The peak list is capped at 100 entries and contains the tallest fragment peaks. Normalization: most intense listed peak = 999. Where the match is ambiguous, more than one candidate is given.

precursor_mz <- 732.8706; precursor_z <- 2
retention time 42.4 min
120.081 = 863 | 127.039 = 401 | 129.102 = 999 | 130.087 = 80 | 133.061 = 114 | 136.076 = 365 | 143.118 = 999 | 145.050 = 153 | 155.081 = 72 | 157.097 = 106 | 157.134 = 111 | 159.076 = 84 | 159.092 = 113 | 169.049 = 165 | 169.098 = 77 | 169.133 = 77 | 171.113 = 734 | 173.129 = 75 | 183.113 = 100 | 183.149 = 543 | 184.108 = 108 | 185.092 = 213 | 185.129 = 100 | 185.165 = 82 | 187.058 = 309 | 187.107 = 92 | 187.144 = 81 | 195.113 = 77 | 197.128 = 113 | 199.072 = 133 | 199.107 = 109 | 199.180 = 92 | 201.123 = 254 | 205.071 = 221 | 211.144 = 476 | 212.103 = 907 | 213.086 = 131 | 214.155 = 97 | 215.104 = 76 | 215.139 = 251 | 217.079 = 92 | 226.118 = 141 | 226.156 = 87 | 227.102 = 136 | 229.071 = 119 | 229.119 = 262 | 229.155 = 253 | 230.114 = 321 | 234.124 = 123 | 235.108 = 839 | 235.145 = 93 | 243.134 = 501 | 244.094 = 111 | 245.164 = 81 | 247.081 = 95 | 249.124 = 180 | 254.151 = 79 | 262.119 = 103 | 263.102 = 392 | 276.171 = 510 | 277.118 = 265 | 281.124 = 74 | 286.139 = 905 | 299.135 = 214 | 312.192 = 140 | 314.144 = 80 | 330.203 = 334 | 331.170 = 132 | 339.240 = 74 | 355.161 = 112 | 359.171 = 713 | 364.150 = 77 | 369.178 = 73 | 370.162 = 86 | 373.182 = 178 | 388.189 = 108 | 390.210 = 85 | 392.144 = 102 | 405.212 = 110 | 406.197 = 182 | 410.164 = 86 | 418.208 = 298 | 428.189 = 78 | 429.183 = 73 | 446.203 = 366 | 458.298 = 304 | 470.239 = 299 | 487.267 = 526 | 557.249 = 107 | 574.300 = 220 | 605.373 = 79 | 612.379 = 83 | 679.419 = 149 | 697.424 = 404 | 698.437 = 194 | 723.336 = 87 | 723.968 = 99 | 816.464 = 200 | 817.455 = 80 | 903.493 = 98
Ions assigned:
m/z 330.203: y3+
m/z 458.298: y4+
m/z 605.373: y5+
m/z 816.464: y7+
m/z 903.493: y8+
m/z 171.113: b2+
m/z 286.139: b3+
m/z 215.139: y2-H2O+
m/z 312.192: y3-H2O+
m/z 143.118: a2+
m/z 281.124: internal SPN-H2O
m/z 299.135: internal SPN
m/z 339.240: internal KPL
m/z 359.171: internal PNF
m/z 364.150: internal FES
m/z 392.144: internal DFE
m/z 446.203: internal SPNF
m/z 487.267: internal PNFK
m/z 120.081: imm. F
Suggested sequence: GLDFESPNFKPLT
Posterior probability: 99%
PTMs: none | Formula: C68H101N15O21 | Theoretical neutral mass: 1463.7296 Da | Share of listed intensity explained: 31% | Bonds covered: 7 of 12 | Source protein: Glycogen synthase kinase-3 beta (AA0117_g12095, A0A177DJK4) | Position in protein: 377-389 | Neutral mass: 1463.727 Da | Stretches of unproven order: G1-L2, F4-E5, P7-N8, P11-T13

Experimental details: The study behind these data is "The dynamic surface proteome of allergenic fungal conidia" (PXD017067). Sample details: organism: Alternaria alternata; material: resting conidia. Digestion enzyme: trypsin. The measurements were made on Q Exactive.